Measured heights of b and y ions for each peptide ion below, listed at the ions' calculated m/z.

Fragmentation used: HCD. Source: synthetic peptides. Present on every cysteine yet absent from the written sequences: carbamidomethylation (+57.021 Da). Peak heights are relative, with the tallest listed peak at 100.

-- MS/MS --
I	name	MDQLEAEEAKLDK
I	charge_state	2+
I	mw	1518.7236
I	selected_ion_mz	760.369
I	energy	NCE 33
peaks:
147.11:14 <y1>
247.07:26 <b2>
262.14:22 <y2>
375.13:100 <b3>
375.22:22 <y3>
452.24:3 <y8^2+>
488.22:15 <b4>
503.32:20 <y4>
516.76:1 <y9^2+>
573.31:4 <y10^2+>
574.36:21 <y5>
617.26:6 <b5>
637.34:7 <y11^2+>
688.30:3 <b6>
694.85:9 <y12^2+>
703.40:19 <y6>
817.34:2 <b7>
832.44:23 <y7>
903.48:54 <y8>
946.38:1 <b8>
1032.52:59 <y9>
1145.60:29 <y10>
1258.60:2 <b11>
1273.66:3 <y11>
1373.63:3 <b12>
1388.69:4 <y12>

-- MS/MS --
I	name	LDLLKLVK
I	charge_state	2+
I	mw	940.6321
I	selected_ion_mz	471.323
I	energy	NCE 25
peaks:
147.11:39 <y1>
229.12:67 <b2>
246.18:9 <y2>
342.20:29 <b3>
357.27:67 <y6^2+>
359.27:13 <y3>
414.78:54 <y7^2+>
455.29:9 <b4>
487.36:30 <y4>
583.38:8 <b5>
600.44:55 <y5>
696.47:21 <b6>
713.53:100 <y6>
795.53:33 <b7>
828.56:78 <y7>

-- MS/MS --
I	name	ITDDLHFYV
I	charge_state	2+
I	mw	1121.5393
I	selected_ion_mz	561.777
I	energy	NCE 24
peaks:
118.09:7 <y1>
215.14:48 <b2>
281.15:10 <y2>
283.14:1 <y4^2+>
330.17:2 <b3>
421.71:5 <b7^2+>
428.22:2 <y3>
445.19:4 <b4>
503.24:11 <b8^2+>
505.23:6 <y8^2+>
565.28:8 <y4>
678.36:9 <y5>
695.34:6 <b6>
793.39:9 <y6>
842.40:15 <b7>
908.41:100 <y7>
1005.47:15 <b8>
1009.46:95 <y8>

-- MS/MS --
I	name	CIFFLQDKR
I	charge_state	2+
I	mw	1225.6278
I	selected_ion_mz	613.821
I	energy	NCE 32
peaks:
175.12:17 <y1>
274.12:43 <b2>
303.21:39 <y2>
330.20:2 <y5^2+>
403.73:5 <y6^2+>
418.24:6 <y3>
421.19:17 <b3>
477.26:14 <y7^2+>
533.81:3 <y8^2+>
546.30:16 <y4>
568.26:4 <b4>
659.38:29 <y5>
681.34:2 <b5>
806.45:44 <y6>
924.43:1 <b7>
953.52:100 <y7>
1066.60:2 <y8>

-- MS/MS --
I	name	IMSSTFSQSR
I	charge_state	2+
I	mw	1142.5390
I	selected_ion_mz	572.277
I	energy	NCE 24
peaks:
175.12:3 <y1>
245.13:28 <b2>
262.15:2 <y2>
332.16:7 <b3>
390.21:2 <y3>
450.21:2 <y8^2+>
477.24:9 <y4>
515.73:6 <y9^2+>
624.31:14 <y5>
725.36:12 <y6>
812.39:14 <y7>
882.40:2 <b8>
899.42:100 <y8>
1030.46:11 <y9>

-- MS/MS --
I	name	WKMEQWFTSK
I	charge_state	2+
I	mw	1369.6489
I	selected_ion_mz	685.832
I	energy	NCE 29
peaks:
147.11:6 <y1>
234.14:13 <y2>
315.18:16 <b2>
335.19:13 <y3>
446.22:10 <b3>
482.26:11 <y4>
592.79:33 <y9^2+>
668.34:13 <y5>
703.32:3 <b5>
796.40:12 <y6>
889.40:3 <b6>
925.44:24 <y7>
1036.47:3 <b7>
1056.48:100 <y8>
1137.52:2 <b8>
1184.58:9 <y9>